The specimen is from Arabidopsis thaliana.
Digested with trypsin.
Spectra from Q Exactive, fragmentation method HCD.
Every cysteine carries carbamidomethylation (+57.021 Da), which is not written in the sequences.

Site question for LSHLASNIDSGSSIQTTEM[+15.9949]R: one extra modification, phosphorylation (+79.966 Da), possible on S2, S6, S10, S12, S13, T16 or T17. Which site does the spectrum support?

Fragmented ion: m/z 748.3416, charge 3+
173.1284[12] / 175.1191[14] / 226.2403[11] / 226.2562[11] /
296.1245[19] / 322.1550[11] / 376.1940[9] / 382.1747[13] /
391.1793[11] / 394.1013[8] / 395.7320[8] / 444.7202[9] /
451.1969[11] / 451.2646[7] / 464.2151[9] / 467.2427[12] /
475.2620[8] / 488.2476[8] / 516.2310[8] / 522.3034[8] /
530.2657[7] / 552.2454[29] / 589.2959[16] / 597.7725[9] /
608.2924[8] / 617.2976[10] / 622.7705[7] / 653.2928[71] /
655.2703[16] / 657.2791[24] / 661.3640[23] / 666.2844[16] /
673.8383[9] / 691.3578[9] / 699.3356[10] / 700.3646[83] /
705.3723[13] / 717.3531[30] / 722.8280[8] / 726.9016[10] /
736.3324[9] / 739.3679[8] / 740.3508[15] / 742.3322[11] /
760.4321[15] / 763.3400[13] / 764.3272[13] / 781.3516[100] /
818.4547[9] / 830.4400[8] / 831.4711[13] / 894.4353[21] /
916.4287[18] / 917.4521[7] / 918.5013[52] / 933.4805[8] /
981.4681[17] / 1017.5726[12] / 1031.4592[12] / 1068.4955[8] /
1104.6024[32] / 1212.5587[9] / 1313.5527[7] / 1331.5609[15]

b4 at 451.2646 and b5 at 522.3034 can be explained by S6 but not by S2. Ion(s) b8 at 916.4287, b9 at 1031.4592 and y11 at 1212.5587: match for S6, no match for S10. Agreement with b8 at 916.4287, b9 at 1031.4592 and y11 at 1212.5587 is found for S6 but not for S12. The position is S6, as in LSHLAS[+79.9663]NIDSGSSIQTTEM[+15.9949]R.

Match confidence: 98%
Fragment ions: a2 at 173.1284, y1 at 175.1191, y2 at 322.1550, y6-H2O 2+ at 382.1747, y6 2+ at 391.1793, y3 at 451.1969, b4 at 451.2646, b9-H3PO4 2+ at 467.2427, y4-CH4SO at 488.2476, b9 2+ at 516.2310, b5 at 522.3034, y4 at 552.2454, y5-CH4SO at 589.2959, y11-H2O 2+ at 597.7725, b12-H2O 2+ at 622.7705, y5 at 653.2928, b13-H2O 2+ at 666.2844, b7-H3PO4 at 705.3723, y6-CH4SO at 717.3531, b14-H2O 2+ at 722.8280, prec-H2O 3+ at 742.3322, y6-H2O at 763.3400, y6-NH3 at 764.3272, y6 at 781.3516, b8-H3PO4 at 818.4547, y7-CH4SO at 830.4400, y7 at 894.4353, b8 at 916.4287, b9-H3PO4 at 933.4805, y8 at 981.4681, b9 at 1031.4592, y9 at 1068.4955, y11 at 1212.5587, b13-H2O at 1331.5609